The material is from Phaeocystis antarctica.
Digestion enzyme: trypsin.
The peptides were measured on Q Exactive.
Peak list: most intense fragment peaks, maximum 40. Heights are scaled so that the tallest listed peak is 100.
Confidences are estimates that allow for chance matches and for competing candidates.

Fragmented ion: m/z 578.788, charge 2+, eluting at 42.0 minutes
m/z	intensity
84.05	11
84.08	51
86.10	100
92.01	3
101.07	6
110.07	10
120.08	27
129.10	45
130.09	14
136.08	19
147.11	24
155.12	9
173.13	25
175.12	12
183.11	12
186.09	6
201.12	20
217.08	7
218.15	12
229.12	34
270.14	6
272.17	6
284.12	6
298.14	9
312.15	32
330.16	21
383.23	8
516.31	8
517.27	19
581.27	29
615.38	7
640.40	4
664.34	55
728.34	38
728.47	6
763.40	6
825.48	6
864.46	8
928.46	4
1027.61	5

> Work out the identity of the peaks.
175.12 -> y(1)+; 581.27 -> y(5)+; 728.34 -> y(6)+; 928.46 -> y(8)+; 229.12 -> b(2)+; 330.16 -> b(3)+; 517.27 -> y(5)-CH4SO+; 664.34 -> y(6)-CH4SO+; 864.46 -> y(8)-CH4SO+; 312.15 -> b(3)-H2O+; 201.12 -> a(2)+; 217.08 -> int(DT); 86.10 -> imm L/I; 120.08 -> imm F

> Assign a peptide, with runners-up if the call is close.
LDTVFGTM[Oxidation]TR (prob. 99%)

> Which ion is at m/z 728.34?
m/z 728.34 corresponds to y(6)+, i.e. the last 6 residues (FGTMTR), charge 1+.

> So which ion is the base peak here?
The peak at m/z 86.10 belongs to imm L/I, i.e. the immonium ion of leucine or isoleucine.